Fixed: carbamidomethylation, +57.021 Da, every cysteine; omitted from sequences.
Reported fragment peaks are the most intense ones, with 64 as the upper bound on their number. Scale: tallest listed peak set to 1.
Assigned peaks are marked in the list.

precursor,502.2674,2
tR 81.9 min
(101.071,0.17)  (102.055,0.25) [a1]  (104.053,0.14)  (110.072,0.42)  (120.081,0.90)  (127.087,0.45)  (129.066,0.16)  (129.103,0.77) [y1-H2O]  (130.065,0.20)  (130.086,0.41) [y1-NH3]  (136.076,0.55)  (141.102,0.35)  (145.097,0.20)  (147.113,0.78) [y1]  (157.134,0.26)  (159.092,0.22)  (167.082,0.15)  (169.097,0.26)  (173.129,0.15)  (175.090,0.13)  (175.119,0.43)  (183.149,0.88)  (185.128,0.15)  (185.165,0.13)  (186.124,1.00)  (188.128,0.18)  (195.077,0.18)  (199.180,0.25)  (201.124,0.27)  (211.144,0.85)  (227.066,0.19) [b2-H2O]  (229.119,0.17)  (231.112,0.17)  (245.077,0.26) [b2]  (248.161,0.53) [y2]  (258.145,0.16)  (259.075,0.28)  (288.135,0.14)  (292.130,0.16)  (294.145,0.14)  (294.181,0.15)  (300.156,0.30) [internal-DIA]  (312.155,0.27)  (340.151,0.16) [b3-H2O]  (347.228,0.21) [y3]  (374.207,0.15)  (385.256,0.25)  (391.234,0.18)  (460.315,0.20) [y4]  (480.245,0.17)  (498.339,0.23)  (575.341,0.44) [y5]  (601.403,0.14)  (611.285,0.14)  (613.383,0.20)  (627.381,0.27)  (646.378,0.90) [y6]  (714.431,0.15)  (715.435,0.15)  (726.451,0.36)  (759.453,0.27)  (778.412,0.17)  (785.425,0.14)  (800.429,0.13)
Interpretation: EDIADLVTK
Confidence in the match: very high
Formula: C43H74N10O17
Explained intensity: 28%
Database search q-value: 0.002
Observed mass: 1002.520 Da

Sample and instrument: Protease for the digest: trypsin. The fragments were produced by HCD.